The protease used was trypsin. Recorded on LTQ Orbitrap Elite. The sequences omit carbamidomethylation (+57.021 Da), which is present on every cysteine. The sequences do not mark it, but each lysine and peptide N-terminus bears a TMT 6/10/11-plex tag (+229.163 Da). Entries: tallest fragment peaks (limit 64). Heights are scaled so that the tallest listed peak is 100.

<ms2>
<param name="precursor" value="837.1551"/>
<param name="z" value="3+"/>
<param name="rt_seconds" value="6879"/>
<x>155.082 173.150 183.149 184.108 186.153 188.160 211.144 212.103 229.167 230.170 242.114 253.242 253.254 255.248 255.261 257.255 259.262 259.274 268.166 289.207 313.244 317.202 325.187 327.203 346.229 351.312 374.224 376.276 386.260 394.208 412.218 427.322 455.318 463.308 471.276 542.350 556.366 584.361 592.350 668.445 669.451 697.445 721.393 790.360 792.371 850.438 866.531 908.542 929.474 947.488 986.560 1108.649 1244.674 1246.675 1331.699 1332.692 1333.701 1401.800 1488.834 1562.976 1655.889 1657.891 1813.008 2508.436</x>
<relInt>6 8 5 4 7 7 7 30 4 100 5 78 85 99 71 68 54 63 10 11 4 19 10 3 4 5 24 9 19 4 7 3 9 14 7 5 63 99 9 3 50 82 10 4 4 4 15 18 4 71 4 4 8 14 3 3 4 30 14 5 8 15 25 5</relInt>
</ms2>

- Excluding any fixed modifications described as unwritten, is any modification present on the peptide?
  No modification to report.

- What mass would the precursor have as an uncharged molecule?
  2508.443 Da; that is (m/z − 1.00728) times 3.

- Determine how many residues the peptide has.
  Length: 17 residues.

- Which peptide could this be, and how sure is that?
  SGPLIPNISPKPEEESK (99%)

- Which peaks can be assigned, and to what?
  230.170: whole tag; 268.166: internal GPL; 289.207: a1; 317.202: b1; 325.187: internal IPN; 346.229: a2; 374.224: b2; 376.276: y1; 412.218: internal PNIS; 463.308: y2; 471.276: b3; 542.350: internal SPK; 556.366: a4; 584.361: b4; 592.350: y3; 669.451: a5; 697.445: b5; 721.393: y4; 850.438: y5; 866.531: internal PNISPK; 908.542: b7; 929.474: y6-18; 947.488: y6; 1108.649: b9; 1401.800: y8; 1488.834: y9; 1562.976: b11; 1813.008: y12